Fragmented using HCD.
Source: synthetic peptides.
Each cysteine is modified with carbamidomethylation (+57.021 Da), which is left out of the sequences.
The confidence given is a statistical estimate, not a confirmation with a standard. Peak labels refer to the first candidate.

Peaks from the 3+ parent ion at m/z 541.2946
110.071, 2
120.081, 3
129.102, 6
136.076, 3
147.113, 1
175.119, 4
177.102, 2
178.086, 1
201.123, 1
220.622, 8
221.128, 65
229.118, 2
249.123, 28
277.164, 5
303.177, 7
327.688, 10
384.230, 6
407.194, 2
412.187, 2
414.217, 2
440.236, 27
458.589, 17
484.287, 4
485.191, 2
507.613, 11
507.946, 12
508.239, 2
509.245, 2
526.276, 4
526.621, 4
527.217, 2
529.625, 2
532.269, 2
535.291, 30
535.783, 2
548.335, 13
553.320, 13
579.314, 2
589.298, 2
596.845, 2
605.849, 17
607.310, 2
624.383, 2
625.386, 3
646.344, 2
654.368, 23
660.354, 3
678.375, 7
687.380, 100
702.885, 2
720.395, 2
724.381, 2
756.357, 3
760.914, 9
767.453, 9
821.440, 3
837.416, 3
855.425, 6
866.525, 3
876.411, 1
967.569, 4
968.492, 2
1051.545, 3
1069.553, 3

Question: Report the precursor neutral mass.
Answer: Result 1620.862 Da; calc: (m/z − 1.00728) × 3.

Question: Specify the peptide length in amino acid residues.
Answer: 13 residues in total.

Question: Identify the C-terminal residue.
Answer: Residue: arginine (R).

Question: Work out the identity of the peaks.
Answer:
y1: 175.119
y2: 303.177
y3: 440.236
y3++: 220.622
y4: 553.320
y4++: 277.164
y5: 654.368
y5++: 327.688
y6: 767.453
y6++: 384.230
y7: 866.525
y8: 967.569
y8++: 484.287
y9++: 548.335
y10++: 605.849
y11++: 687.380
y11+++: 458.589
y12++: 760.914
y12+++: 507.613
b2: 249.123
b3: 412.187
b4: 527.217
b6: 756.357
b7: 855.425
b9: 1069.553
b11++: 660.354
b12++: 724.381
y10-H2O++: 596.845
y11-H2O++: 678.375
b7-H2O: 837.416
b9-H2O: 1051.545
b9-H2O++: 526.276
a2: 221.128
int(TV): 201.123
int(YDK): 407.194
int(YDKT): 508.239
immonium H: 110.071
immonium F: 120.081
immonium Y: 136.076
y12+++ iso1: 507.946

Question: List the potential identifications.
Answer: TFYDKTVLTIHQR [0.99]